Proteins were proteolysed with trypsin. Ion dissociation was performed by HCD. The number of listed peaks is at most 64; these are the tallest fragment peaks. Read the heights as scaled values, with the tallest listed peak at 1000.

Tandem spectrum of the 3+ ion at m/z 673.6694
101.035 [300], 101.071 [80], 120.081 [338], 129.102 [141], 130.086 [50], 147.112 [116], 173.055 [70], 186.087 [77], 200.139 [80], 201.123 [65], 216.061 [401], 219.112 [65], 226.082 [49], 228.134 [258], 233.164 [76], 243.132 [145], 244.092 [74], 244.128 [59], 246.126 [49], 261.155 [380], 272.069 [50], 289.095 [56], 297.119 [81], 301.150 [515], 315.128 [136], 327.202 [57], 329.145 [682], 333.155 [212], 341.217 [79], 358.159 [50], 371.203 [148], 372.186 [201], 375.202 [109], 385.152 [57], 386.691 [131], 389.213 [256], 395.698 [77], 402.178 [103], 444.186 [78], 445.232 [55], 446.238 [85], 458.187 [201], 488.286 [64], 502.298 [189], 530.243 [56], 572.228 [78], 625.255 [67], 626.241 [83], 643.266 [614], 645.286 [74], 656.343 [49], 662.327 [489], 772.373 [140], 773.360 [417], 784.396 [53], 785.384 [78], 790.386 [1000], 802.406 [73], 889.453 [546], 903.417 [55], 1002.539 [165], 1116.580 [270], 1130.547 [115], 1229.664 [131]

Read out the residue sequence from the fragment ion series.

Taking the precursor at m/z 673.6694 with its charge of 3+, we get a neutral mass of 2017.986 Da.

y ladder, read from the C-terminal end, beginning with water plus a proton (19.018):
y1 147.112: +128.094 = K
y2 261.155: +114.043 = N
y3 389.213: +128.058 = Q
y4 502.298: +113.085 = L/I
y5 662.327: +160.029 = C(+57.02)
y6 790.386: +128.059 = Q
y7 889.453: +99.067 = V
y8 1002.539: +113.086 = L/I
y9 1116.580: +114.041 = N
y10 1229.664: +113.084 = L/I
The last y ion falls 789.33 short of MH+, which corresponds to an open gap

b ions read from the N-terminal end; the starting point is a proton (1.007):
b1 101.035: +100.028 = G with the terminal +43.01
b2 216.061: +115.026 = D
b3 329.145: +113.084 = L/I
b4 458.187: +129.042 = E
b5 572.228: +114.041 = N
b6 643.266: +71.038 = A
b8 903.417: +260.151 = possibly F + L/I
b10 1130.547: +227.130 = possibly A + R, or L/I + N, or Q + V

Joining the ladders at b 643.266 and y 1229.664: 147.07 = F

The matching sequence is (carb)-GDLENAFLNLVQC(cam)IQNK, which has a calculated mass of 2017.989 Da. The masses do not tell L from I, so that choice is not read from the ladders.

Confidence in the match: 99%
Fragment annotation: {"y1": 147.112, "y2": 261.155, "y3": 389.213, "y4": 502.298, "y5": 662.327, "y6": 790.386, "y6²⁺": 395.698, "y7": 889.453, "y7²⁺": 445.232, "y8": 1002.539, "y9": 1116.580, "y10": 1229.664, "b1": 101.035, "b2": 216.061, "b3": 329.145, "b4": 458.187, "b5": 572.228, "b6": 643.266, "b8": 903.417, "b10": 1130.547, "y1-H2O": 129.102, "y1-NH3": 130.086, "y2-NH3": 244.128, "y3-H2O": 371.203, "y3-NH3": 372.186, "y6-NH3": 773.360, "b6-H2O": 625.255, "b6-NH3": 626.241, "a3": 301.150, "NA internal": 186.087, "LN-CO internal": 200.139, "AF internal": 219.112, "EN-H2O internal": 226.082, "LN internal": 228.134, "LE internal": 243.132, "EN internal": 244.092, "QC(cam) internal": 289.095, "ENA-H2O internal": 297.119, "ENA internal": 315.128, "NLV internal": 327.202, "NAF internal": 333.155, "LNL internal": 341.217, "DLE internal": 358.159, "FLN internal": 375.202, "QC(cam)I internal": 402.178, "NAFL internal": 446.238, "FLNL internal": 488.286, "immonium Q": 101.071, "immonium F": 120.081}